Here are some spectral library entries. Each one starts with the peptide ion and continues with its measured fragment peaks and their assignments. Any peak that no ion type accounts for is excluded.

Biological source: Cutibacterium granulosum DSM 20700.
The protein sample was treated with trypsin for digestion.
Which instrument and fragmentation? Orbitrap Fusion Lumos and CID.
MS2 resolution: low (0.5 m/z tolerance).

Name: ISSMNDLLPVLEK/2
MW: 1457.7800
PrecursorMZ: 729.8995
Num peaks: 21
270.12 85 b3-H2O
389.22 188 y3
585.41 999 y5
586.44 451 y5 iso1
631.29 58 b6-NH3
648.31 53 b6
698.43 345 y6
699.49 161 y6 iso1
743.34 56 b7-H2O
761.39 131 b7
762.44 67 b7 iso1
811.61 169 y7
856.47 84 b8-H2O
857.48 151 b8-NH3
858.58 64 b8-NH3 iso1
874.42 208 b8
926.58 163 y8
927.60 101 y8 iso1
1040.71 161 y9
1070.67 92 b10
1258.76 76 y11
Estimated confidence: high, 99%